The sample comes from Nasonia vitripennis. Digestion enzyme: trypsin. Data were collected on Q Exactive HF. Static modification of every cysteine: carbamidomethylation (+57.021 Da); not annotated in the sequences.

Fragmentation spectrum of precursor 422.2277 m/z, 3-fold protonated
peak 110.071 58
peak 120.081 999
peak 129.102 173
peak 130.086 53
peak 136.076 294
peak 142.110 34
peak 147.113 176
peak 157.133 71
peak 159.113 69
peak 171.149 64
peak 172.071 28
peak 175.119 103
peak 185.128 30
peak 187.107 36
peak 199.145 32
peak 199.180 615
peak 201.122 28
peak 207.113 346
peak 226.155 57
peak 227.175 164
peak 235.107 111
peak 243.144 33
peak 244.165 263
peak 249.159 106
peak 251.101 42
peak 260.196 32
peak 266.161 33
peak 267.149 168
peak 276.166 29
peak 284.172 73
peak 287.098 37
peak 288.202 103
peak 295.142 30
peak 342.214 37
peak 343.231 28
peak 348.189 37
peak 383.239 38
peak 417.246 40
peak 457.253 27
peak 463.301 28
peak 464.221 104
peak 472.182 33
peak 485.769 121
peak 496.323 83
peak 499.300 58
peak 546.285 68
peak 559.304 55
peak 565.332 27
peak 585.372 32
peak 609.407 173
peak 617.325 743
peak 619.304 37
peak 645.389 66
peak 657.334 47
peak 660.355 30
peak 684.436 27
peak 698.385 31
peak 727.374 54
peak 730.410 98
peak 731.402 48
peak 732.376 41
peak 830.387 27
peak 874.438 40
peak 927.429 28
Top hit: FFGNDVNKVPK [confident, 99%]
PTMs: none
Chemical formula: C59H89N15O16
Explained intensity: 34%
Observed mass: 1263.661 Da
Peak labels:
immonium F: 120.08
y1-H2O: 129.10
y1-NH3: 130.09
y1: 147.11
y2-H2O: 226.16
y2: 244.17
a2: 267.15
internal-GND: 287.10
b2: 295.14
internal-VNK: 342.21
y3: 343.23
y8++: 457.25
y9++: 485.77
y10++: 559.30
y5: 585.37
y6: 684.44